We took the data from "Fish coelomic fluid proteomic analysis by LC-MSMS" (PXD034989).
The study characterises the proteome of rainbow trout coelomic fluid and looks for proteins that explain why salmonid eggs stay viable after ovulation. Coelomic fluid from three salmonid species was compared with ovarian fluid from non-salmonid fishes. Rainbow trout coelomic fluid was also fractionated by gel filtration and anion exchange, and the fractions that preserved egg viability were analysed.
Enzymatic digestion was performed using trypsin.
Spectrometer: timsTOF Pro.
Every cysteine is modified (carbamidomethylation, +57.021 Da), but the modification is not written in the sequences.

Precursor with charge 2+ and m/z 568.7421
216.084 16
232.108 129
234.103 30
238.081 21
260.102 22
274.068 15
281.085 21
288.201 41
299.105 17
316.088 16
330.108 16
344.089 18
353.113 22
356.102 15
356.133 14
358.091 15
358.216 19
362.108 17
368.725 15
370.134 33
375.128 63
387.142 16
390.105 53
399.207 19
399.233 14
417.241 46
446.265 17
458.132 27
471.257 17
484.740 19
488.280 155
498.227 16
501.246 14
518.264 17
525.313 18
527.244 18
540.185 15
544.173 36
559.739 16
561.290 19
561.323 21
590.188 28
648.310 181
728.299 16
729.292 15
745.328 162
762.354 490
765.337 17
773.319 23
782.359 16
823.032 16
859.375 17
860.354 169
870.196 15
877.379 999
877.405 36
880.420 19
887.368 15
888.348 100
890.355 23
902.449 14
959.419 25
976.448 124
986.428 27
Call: CVDNCAELR, 99%
Chemical formula: C43H73N15O17S2 | Precursor mass error: -4.7 ppm | Intensity explained: 74% | Backbone bonds with an ion: 7 of 8 | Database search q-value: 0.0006 | Protein: Angiopoietin-related protein 7 (LOC113107855, A0A6P6Q046) | Location: 273-281
Ion assignments:
877.379: y7
762.354: y6
648.310: y5
860.354: y7-NH3
745.328: y6-NH3
488.280: y4
232.108: a2
976.448: y8
375.128: b3
390.105: internal DNC
417.241: y3
288.201: y2
959.419: y8-NH3
260.102: b2
471.257: y4-NH3
859.375: y7-H2O
559.739: precursor-H2O^2
399.233: y3-H2O